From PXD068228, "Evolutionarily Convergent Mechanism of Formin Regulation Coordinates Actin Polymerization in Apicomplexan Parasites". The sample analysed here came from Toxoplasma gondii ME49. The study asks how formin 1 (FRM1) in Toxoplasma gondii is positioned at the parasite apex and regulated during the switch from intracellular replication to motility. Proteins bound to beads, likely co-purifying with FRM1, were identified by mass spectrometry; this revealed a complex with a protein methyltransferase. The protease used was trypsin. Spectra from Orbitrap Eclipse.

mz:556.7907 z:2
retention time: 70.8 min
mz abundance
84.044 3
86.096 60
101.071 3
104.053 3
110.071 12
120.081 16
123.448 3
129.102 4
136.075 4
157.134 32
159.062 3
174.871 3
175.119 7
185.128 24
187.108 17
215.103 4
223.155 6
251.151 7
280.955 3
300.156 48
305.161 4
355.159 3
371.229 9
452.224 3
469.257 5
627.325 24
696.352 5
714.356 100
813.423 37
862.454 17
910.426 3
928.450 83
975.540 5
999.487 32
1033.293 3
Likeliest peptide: LADVSASFFR
Probability correct: 99%
Mods: none
Chemical formula: C51H77N13O15
Calculated mass: 1111.5662 Da
Precursor error: +0.6 ppm
Intensity explained: 84%
Bond coverage: 7 of 9
Order not fixed by the main ion series: A6-S7
Peak annotations:
| m/z | ion |
|---|---|
| 86.10 | immonium L/I |
| 120.08 | immonium F |
| 157.13 | a2 |
| 175.12 | y1 |
| 185.13 | b2 |
| 187.11 | internal-VS |
| 215.10 | internal-DV |
| 300.16 | b3 |
| 305.16 | y2-NH3 |
| 452.22 | y3-NH3 |
| 469.26 | y3 |
| 627.33 | y5 |
| 696.35 | y6-H2O |
| 714.36 | y6 |
| 813.42 | y7 |
| 928.45 | y8 |
| 999.49 | y9 |